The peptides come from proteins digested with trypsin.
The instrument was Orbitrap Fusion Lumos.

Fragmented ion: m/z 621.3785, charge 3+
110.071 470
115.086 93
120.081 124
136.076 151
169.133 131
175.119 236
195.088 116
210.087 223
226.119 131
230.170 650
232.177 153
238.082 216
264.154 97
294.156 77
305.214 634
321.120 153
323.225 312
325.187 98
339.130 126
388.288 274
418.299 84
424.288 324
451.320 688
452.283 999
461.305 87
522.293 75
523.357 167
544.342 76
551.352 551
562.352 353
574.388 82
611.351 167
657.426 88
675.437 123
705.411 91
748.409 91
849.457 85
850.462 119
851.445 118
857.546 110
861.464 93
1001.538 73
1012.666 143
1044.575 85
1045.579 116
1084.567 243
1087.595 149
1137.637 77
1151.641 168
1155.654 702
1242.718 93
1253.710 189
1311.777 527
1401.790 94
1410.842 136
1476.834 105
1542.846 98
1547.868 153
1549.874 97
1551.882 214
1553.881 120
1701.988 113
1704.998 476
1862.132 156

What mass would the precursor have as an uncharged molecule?
1861.114 Da, calculated as (m/z − 1.00728) × 3.

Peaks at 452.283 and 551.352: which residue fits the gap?
A difference of 99.069 is observed; it matches valine (V), residue mass 99.068.

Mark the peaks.
451.320 y1 +K[+304.2071] | 1012.666 y3 +EK[+304.2071] | 1311.777 y6 +PSD | 1410.842 y7 +V | 452.283 b1 +[+304.2071]-F | 551.352 b2 +V | 850.462 b5 +PSD | 424.288 a1 | 523.357 a2 | 1862.132 parent | 861.464 int(PSDEK[+304.2071]) | 120.081 imm(F) | 305.214 tag ion

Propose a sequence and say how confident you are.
{"[+304.2071]-FVPSDEK[+304.2071]K[+304.2071]": 0.95}

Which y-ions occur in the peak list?
y1, y3, y6 and y7.

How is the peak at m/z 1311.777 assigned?
That's y6 at m/z 1311.777, in other words the last 6 residues (PSDEKK), charge 1+.

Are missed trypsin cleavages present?
1; cleavage was missed after K7.

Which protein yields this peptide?
Parafibromin (Cdc73, Q8JZM7), residues 386 to 393.